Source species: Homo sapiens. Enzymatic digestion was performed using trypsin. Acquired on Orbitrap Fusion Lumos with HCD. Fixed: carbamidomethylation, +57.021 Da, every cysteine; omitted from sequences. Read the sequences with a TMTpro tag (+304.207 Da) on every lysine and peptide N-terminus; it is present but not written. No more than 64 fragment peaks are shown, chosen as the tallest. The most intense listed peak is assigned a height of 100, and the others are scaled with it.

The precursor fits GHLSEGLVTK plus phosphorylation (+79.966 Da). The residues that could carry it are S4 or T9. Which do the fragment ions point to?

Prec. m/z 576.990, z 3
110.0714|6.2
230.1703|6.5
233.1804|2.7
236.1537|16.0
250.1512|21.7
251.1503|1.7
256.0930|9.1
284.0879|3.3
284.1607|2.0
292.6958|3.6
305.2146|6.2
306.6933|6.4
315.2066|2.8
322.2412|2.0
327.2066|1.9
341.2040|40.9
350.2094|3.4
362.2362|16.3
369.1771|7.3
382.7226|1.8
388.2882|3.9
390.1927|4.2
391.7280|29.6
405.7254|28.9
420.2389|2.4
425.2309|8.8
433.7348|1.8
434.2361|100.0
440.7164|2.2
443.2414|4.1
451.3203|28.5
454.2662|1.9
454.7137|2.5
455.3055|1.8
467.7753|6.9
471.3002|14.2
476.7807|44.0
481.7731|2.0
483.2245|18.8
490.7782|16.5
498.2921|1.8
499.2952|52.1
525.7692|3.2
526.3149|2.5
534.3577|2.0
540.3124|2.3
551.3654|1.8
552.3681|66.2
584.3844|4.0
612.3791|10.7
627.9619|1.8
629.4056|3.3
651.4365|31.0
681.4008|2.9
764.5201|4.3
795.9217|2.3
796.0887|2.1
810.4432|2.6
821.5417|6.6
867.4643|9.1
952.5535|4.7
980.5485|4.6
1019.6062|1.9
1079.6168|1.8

The modified residue is S4: GHLS(+79.97)EGLVTK. Evidence: b6^2 at 483.2245, y2 at 552.3681 and y3 at 651.4365. Fits S4. Does not fit T9.

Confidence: very strong, 99%
Marked peaks: 110.07 = Imm-H, 250.15 = b2^2, 251.15 = int(HL), 305.21 = tag ion, 306.69 = b3^2, 341.20 = b4-H3PO4^2, 362.24 = b1, 390.19 = b4^2, 405.73 = b5-H3PO4^2, 434.24 = b6-H3PO4^2, 451.32 = y1, 454.71 = b5^2, 471.30 = a2, 483.22 = b6^2, 490.78 = b7-H3PO4^2, 499.30 = b2, 534.36 = y2-H2O, 540.31 = b8-H3PO4^2, 552.37 = y2, 584.38 = a3, 612.38 = b3, 651.44 = y3, 681.40 = b4-H3PO4, 764.52 = y4, 810.44 = b5-H3PO4, 821.54 = y5, 867.46 = b6-H3PO4, 980.55 = b7-H3PO4, 1019.61 = y7-H3PO4, 1079.62 = b8-H3PO4